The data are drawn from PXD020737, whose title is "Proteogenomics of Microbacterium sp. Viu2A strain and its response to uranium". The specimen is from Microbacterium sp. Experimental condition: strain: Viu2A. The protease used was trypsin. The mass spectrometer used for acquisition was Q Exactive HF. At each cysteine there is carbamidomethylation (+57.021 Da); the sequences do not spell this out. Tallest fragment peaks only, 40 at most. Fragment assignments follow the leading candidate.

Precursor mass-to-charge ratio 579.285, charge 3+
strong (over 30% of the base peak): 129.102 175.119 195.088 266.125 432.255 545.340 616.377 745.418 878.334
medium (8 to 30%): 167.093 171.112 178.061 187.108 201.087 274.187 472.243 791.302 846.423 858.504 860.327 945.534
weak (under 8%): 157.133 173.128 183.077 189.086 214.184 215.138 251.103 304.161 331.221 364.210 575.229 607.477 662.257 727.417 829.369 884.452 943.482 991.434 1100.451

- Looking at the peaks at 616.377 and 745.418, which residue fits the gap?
  For a gap of 129.041, the match is glutamate (E), with residue mass 129.043.

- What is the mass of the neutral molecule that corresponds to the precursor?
  M = (m/z − 1.00728) × 3 = 1734.833 Da.

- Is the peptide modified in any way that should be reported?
  The answer is no.

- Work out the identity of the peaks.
  175.12 is y1; 183.08 is int. EA-H2O; 201.09 is int. EA; 304.16 is y2; 364.21 is y6-H2O++; 432.26 is y3; 545.34 is y4; 575.23 is b5; 616.38 is y5; 662.26 is b6; 745.42 is y6; 791.30 is b7; 858.50 is y7; 860.33 is b8-H2O; 878.33 is b8; 945.53 is y8

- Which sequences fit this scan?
  KSEDDSESIEALKER (prob. 99%)